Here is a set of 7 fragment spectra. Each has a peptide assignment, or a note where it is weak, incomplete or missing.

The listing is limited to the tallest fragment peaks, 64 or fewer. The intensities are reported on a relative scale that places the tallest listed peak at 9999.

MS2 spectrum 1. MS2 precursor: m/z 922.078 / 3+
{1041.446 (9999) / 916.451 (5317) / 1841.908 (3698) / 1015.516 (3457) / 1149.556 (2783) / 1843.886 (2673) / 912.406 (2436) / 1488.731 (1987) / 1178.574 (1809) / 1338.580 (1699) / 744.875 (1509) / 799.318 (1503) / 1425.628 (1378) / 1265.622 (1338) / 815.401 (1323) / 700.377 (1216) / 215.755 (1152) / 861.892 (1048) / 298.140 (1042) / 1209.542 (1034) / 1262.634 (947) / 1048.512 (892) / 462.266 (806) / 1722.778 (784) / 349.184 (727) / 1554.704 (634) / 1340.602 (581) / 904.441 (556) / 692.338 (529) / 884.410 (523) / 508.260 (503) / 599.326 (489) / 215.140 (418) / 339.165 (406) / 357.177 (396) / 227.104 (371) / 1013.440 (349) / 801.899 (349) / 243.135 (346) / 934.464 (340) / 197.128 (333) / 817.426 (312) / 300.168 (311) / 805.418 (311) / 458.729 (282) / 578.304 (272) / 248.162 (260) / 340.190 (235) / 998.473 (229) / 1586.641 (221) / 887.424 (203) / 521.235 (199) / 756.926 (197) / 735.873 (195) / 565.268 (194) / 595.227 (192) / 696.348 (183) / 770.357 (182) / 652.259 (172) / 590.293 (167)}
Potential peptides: {"RDYC[Carbamidomethyl]GFIEPAEC[Carbamidomethyl]SYVTDTHLSSR via the M+1 peak": "very strong, 99%"}
Assignments:
{1041.446 (9999) b8 / 916.451 (5317) y8 / 1841.908 (3698) unknown / 1015.516 (3457) y9 / 1149.556 (2783) unknown / 1843.886 (2673) unknown / 912.406 (2436) b7 / 1488.731 (1987) unknown / 1178.574 (1809) y10 / 1338.580 (1699) b11 / 744.875 (1509) unknown / 799.318 (1503) b6 / 1425.628 (1378) y12 / 1265.622 (1338) y11 / 815.401 (1323) y7 / 700.377 (1216) y6 / 215.755 (1152) unknown / 861.892 (1048) y15++ / 298.140 (1042) internal EPA / 1209.542 (1034) b10 / 1262.634 (947) unknown / 1048.512 (892) unknown / 462.266 (806) y4 / 1722.778 (784) y15 / 349.184 (727) y3 / 1554.704 (634) y13 / 1340.602 (581) unknown / 904.441 (556) unknown / 692.338 (529) unknown / 884.410 (523) a7 / 508.260 (503) y9++ / 599.326 (489) y5 / 215.140 (418) internal IE-CO / 339.165 (406) unknown / 357.177 (396) unknown / 227.104 (371) internal EP / 1013.440 (349) unknown / 801.899 (349) unknown / 243.135 (346) internal IE / 934.464 (340) unknown / 197.128 (333) unknown / 817.426 (312) unknown / 300.168 (311) y5++ / 805.418 (311) unknown / 458.729 (282) y8++ / 578.304 (272) unknown / 248.162 (260) unknown / 340.190 (235) internal IEP / 998.473 (229) y9-NH3 / 1586.641 (221) unknown / 887.424 (203) unknown / 521.235 (199) b8++ / 756.926 (197) unknown / 735.873 (195) unknown / 565.268 (194) unknown / 595.227 (192) b4 / 696.348 (183) unknown / 770.357 (182) unknown / 652.259 (172) b5 / 590.293 (167) unknown}

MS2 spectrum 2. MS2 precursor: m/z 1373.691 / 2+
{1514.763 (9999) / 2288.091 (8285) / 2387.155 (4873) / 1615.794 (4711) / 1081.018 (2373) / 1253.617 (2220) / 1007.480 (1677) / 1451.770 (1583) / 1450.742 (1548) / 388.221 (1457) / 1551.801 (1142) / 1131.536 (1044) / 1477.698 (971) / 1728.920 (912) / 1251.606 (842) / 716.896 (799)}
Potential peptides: {"ELLTQTDARTTALHM[Oxidation]LSVN[Deamidated]C[Carbamidomethyl]QVAR via the M+1 peak": "very weak, 25%", "ELLTQTDARTTALHM[Oxidation]LSVNC[Carbamidomethyl]Q[Deamidated]VAR via the M+1 peak": "very weak, 10%", "ELLTQTDARTTALHM[Oxidation]LSVNC[Carbamidomethyl]QVAR via the M+2 peak": "very weak, 10%"}
Deamidation and a 13C precursor both add about 1 Da.
Assignments for the first candidate:
{1514.763 (9999) unknown / 2288.091 (8285) unknown / 2387.155 (4873) unknown / 1615.794 (4711) unknown / 1081.018 (2373) y19++ / 1253.617 (2220) unknown / 1007.480 (1677) unknown / 1451.770 (1583) unknown / 1450.742 (1548) unknown / 388.221 (1457) unknown / 1551.801 (1142) b14 / 1131.536 (1044) unknown / 1477.698 (971) unknown / 1728.920 (912) unknown / 1251.606 (842) unknown / 716.896 (799) unknown}

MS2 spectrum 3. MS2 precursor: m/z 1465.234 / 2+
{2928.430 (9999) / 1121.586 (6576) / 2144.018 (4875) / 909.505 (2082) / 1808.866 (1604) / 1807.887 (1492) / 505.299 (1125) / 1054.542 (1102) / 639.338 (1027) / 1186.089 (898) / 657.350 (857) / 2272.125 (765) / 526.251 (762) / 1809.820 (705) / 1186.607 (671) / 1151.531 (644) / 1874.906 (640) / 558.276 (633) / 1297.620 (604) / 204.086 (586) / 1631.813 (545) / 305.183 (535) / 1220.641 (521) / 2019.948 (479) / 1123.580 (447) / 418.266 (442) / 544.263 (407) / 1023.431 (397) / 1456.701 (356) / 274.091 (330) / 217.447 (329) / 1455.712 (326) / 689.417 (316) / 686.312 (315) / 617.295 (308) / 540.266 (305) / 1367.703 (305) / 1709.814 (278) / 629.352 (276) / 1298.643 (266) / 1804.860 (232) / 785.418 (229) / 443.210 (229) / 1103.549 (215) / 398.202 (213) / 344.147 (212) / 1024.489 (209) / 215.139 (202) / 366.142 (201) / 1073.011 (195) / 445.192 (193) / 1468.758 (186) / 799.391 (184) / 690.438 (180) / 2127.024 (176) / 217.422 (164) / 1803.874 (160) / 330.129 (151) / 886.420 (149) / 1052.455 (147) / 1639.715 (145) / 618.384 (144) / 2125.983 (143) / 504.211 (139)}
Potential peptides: {"LTIDDVKPGDAGDYTFVPDGYALSISAK via the M+1 peak": "very strong, 99%"}
Assignments:
{2928.430 (9999) unknown / 1121.586 (6576) y11 / 2144.018 (4875) y21 / 909.505 (2082) y9 / 1808.866 (1604) unknown / 1807.887 (1492) b17 / 505.299 (1125) y5 / 1054.542 (1102) b10 / 639.338 (1027) b6-H2O / 1186.089 (898) y23++ / 657.350 (857) b6 / 2272.125 (765) y22 / 526.251 (762) unknown / 1809.820 (705) unknown / 1186.607 (671) unknown / 1151.531 (644) unknown / 1874.906 (640) y18 / 558.276 (633) b5 / 1297.620 (604) b13 / 204.086 (586) unknown / 1631.813 (545) y15 / 305.183 (535) y3 / 1220.641 (521) y12 / 2019.948 (479) b19 / 1123.580 (447) unknown / 418.266 (442) y4 / 544.263 (407) unknown / 1023.431 (397) unknown / 1456.701 (356) unknown / 274.091 (330) unknown / 217.447 (329) unknown / 1455.712 (326) precursor-H2O++ / 689.417 (316) y7 / 686.312 (315) unknown / 617.295 (308) internal PDGYAL / 540.266 (305) b5-H2O / 1367.703 (305) y13 / 1709.814 (278) unknown / 629.352 (276) a6 / 1298.643 (266) unknown / 1804.860 (232) unknown / 785.418 (229) unknown / 443.210 (229) internal IDDV / 1103.549 (215) unknown / 398.202 (213) internal KPGD / 344.147 (212) internal IDD / 1024.489 (209) unknown / 215.139 (202) b2 / 366.142 (201) unknown / 1073.011 (195) unknown / 445.192 (193) internal TIDD / 1468.758 (186) y14 / 799.391 (184) unknown / 690.438 (180) unknown / 2127.024 (176) y21-NH3 / 217.422 (164) unknown / 1803.874 (160) y17 / 330.129 (151) internal DDV / 886.420 (149) unknown / 1052.455 (147) unknown / 1639.715 (145) unknown / 618.384 (144) y6 / 2125.983 (143) y21-H2O / 504.211 (139) internal PDGYA}

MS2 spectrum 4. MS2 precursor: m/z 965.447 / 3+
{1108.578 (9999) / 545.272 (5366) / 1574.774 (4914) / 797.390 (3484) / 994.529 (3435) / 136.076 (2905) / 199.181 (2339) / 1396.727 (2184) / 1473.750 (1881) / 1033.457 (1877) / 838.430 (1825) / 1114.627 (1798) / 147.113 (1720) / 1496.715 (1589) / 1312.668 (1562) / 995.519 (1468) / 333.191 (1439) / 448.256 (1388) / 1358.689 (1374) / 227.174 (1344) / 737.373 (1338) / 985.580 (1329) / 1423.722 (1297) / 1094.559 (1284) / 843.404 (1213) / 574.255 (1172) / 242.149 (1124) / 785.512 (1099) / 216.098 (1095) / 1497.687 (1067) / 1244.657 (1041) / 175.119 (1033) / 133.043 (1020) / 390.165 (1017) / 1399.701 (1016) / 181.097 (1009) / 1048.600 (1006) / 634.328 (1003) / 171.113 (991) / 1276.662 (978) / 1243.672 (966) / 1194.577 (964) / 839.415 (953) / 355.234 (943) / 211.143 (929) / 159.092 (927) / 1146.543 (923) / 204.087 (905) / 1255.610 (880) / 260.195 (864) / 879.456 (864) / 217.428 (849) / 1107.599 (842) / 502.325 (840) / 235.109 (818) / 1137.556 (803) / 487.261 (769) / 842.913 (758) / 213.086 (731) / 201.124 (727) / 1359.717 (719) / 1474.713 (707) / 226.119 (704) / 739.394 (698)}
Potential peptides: {"NTFGLDMTQGC[Carbamidomethyl]VGDMSALGVTESFQVK via the M+2 peak": "strong, 85%"}
Assignments:
{1108.578 (9999) unknown / 545.272 (5366) unknown / 1574.774 (4914) unknown / 797.390 (3484) unknown / 994.529 (3435) y9 / 136.076 (2905) unknown / 199.181 (2339) unknown / 1396.727 (2184) y13 / 1473.750 (1881) unknown / 1033.457 (1877) unknown / 838.430 (1825) y7 / 1114.627 (1798) unknown / 147.113 (1720) y1 / 1496.715 (1589) unknown / 1312.668 (1562) unknown / 995.519 (1468) unknown / 333.191 (1439) unknown / 448.256 (1388) unknown / 1358.689 (1374) unknown / 227.174 (1344) unknown / 737.373 (1338) y6 / 985.580 (1329) unknown / 1423.722 (1297) unknown / 1094.559 (1284) unknown / 843.404 (1213) unknown / 574.255 (1172) unknown / 242.149 (1124) unknown / 785.512 (1099) unknown / 216.098 (1095) b2 / 1497.687 (1067) unknown / 1244.657 (1041) unknown / 175.119 (1033) unknown / 133.043 (1020) immonium C(cam) / 390.165 (1017) unknown / 1399.701 (1016) unknown / 181.097 (1009) unknown / 1048.600 (1006) unknown / 634.328 (1003) unknown / 171.113 (991) unknown / 1276.662 (978) unknown / 1243.672 (966) unknown / 1194.577 (964) unknown / 839.415 (953) unknown / 355.234 (943) unknown / 211.143 (929) unknown / 159.092 (927) unknown / 1146.543 (923) unknown / 204.087 (905) unknown / 1255.610 (880) unknown / 260.195 (864) unknown / 879.456 (864) unknown / 217.428 (849) unknown / 1107.599 (842) y10 / 502.325 (840) unknown / 235.109 (818) unknown / 1137.556 (803) unknown / 487.261 (769) unknown / 842.913 (758) unknown / 213.086 (731) unknown / 201.124 (727) unknown / 1359.717 (719) unknown / 1474.713 (707) unknown / 226.119 (704) unknown / 739.394 (698) unknown}

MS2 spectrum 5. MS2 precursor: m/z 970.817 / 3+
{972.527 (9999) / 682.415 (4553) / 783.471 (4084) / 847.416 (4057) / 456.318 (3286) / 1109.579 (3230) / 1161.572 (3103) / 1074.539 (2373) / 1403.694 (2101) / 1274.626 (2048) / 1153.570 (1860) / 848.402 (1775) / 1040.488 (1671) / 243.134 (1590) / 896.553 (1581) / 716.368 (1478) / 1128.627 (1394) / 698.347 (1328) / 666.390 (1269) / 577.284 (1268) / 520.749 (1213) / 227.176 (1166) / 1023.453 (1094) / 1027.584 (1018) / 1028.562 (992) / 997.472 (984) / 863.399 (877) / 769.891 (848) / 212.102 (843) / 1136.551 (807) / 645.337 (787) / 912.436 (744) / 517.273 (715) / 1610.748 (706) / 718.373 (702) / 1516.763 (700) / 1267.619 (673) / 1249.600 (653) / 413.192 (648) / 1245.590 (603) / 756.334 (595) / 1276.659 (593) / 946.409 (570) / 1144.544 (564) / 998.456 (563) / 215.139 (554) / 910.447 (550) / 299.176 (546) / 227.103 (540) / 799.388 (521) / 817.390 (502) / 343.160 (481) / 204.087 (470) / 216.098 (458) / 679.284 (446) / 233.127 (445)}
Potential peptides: no reliable match

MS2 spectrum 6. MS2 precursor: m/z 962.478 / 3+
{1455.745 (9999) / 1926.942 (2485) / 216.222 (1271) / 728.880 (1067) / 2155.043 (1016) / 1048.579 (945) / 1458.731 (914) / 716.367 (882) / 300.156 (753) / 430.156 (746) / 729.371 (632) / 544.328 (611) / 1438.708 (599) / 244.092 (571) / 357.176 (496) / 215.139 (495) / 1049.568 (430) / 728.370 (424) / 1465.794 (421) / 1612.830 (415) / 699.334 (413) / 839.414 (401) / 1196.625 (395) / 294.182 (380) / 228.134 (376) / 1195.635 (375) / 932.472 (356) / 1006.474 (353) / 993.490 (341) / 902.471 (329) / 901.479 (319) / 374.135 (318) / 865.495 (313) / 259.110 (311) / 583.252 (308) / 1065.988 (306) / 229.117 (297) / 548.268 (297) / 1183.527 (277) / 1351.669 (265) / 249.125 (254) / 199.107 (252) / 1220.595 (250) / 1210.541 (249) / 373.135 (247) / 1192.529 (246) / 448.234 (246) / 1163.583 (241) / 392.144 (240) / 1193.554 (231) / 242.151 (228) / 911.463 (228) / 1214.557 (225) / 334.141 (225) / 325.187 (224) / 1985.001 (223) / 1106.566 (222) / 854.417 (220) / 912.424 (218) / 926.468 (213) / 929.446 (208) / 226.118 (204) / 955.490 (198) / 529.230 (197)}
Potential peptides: {"GIEFDAVAVNEEGVPYFFK[Carbamidomethyl]GDHLFK": "weak, 40%"}
Assignments:
{1455.745 (9999) y11 / 1926.942 (2485) unknown / 216.222 (1271) unknown / 728.880 (1067) unknown / 2155.043 (1016) unknown / 1048.579 (945) unknown / 1458.731 (914) unknown / 716.367 (882) y6 / 300.156 (753) b3 / 430.156 (746) internal NEEG / 729.371 (632) unknown / 544.328 (611) y4 / 1438.708 (599) y11-NH3 / 244.092 (571) internal NE / 357.176 (496) internal DAVA / 215.139 (495) unknown / 1049.568 (430) unknown / 728.370 (424) y11++ / 1465.794 (421) unknown / 1612.830 (415) unknown / 699.334 (413) y6-NH3 / 839.414 (401) unknown / 1196.625 (395) unknown / 294.182 (380) y2 / 228.134 (376) unknown / 1195.635 (375) y9 / 932.472 (356) unknown / 1006.474 (353) unknown / 993.490 (341) unknown / 902.471 (329) b9 / 901.479 (319) y7 / 374.135 (318) internal EFD-H2O / 865.495 (313) unknown / 259.110 (311) unknown / 583.252 (308) unknown / 1065.988 (306) unknown / 229.117 (297) unknown / 548.268 (297) unknown / 1183.527 (277) unknown / 1351.669 (265) unknown / 249.125 (254) unknown / 199.107 (252) unknown / 1220.595 (250) unknown / 1210.541 (249) unknown / 373.135 (247) internal NEE / 1192.529 (246) unknown / 448.234 (246) unknown / 1163.583 (241) unknown / 392.144 (240) internal EFD / 1193.554 (231) unknown / 242.151 (228) internal AVA / 911.463 (228) unknown / 1214.557 (225) unknown / 334.141 (225) internal FDA / 325.187 (224) unknown / 1985.001 (223) unknown / 1106.566 (222) unknown / 854.417 (220) unknown / 912.424 (218) unknown / 926.468 (213) y15-H2O++ / 929.446 (208) unknown / 226.118 (204) unknown / 955.490 (198) unknown / 529.230 (197) unknown}

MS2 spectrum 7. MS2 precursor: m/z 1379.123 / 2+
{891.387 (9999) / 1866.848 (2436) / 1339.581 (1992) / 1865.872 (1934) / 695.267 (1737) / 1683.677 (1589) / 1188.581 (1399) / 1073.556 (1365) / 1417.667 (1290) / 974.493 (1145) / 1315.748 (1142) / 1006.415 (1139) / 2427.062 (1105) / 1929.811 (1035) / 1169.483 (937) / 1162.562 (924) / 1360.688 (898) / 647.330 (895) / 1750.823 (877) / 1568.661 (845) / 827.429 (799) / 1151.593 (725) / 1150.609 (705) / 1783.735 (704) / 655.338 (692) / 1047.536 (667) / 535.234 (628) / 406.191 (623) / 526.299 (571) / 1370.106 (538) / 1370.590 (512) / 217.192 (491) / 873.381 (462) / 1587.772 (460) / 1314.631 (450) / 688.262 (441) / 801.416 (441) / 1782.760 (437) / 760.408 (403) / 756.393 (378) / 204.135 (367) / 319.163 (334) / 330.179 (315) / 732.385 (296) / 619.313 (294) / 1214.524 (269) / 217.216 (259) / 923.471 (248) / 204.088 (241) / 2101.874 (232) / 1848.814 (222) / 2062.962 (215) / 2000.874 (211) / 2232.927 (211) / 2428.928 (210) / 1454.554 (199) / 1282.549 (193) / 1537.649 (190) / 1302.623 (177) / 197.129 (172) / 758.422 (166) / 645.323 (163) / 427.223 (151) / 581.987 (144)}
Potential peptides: {"SGGKPVETAFVDNDGIYDPVC[Carbamidomethyl]ESDGK via the M+1 peak": "very strong, 99%"}
Assignments:
{891.387 (9999) y8 / 1866.848 (2436) unknown / 1339.581 (1992) y12 / 1865.872 (1934) b18 / 695.267 (1737) y6 / 1683.677 (1589) y15 / 1188.581 (1399) b12 / 1073.556 (1365) b11 / 1417.667 (1290) b14 / 974.493 (1145) b10 / 1315.748 (1142) unknown / 1006.415 (1139) y9 / 2427.062 (1105) y22 / 1929.811 (1035) y17 / 1169.483 (937) y10 / 1162.562 (924) unknown / 1360.688 (898) unknown / 647.330 (895) unknown / 1750.823 (877) b17 / 1568.661 (845) y14 / 827.429 (799) b9 / 1151.593 (725) unknown / 1150.609 (705) unknown / 1783.735 (704) unknown / 655.338 (692) b7 / 1047.536 (667) unknown / 535.234 (628) y5 / 406.191 (623) y4 / 526.299 (571) b6 / 1370.106 (538) precursor-NH3++ / 1370.590 (512) unknown / 217.192 (491) unknown / 873.381 (462) y8-H2O / 1587.772 (460) b16 / 1314.631 (450) unknown / 688.262 (441) internal PVC[Carbamidomethyl]ESD / 801.416 (441) unknown / 1782.760 (437) y16 / 760.408 (403) unknown / 756.393 (378) b8 / 204.135 (367) y2 / 319.163 (334) y3 / 330.179 (315) b4 / 732.385 (296) unknown / 619.313 (294) unknown / 1214.524 (269) unknown / 217.216 (259) unknown / 923.471 (248) unknown / 204.088 (241) unknown / 2101.874 (232) y19 / 1848.814 (222) b18-NH3 / 2062.962 (215) unknown / 2000.874 (211) y18 / 2232.927 (211) unknown / 2428.928 (210) unknown / 1454.554 (199) unknown / 1282.549 (193) y11 / 1537.649 (190) unknown / 1302.623 (177) b13 / 197.129 (172) internal PV / 758.422 (166) unknown / 645.323 (163) internal PVETAF / 427.223 (151) b5 / 581.987 (144) unknown}

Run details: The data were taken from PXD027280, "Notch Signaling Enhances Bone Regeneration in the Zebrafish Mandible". Sample from Danio rerio. Digestion protease: trypsin. Instrument = Q Exactive HF. Processing: isotope clusters collapsed and converted to charge 1; other peaks left as measured.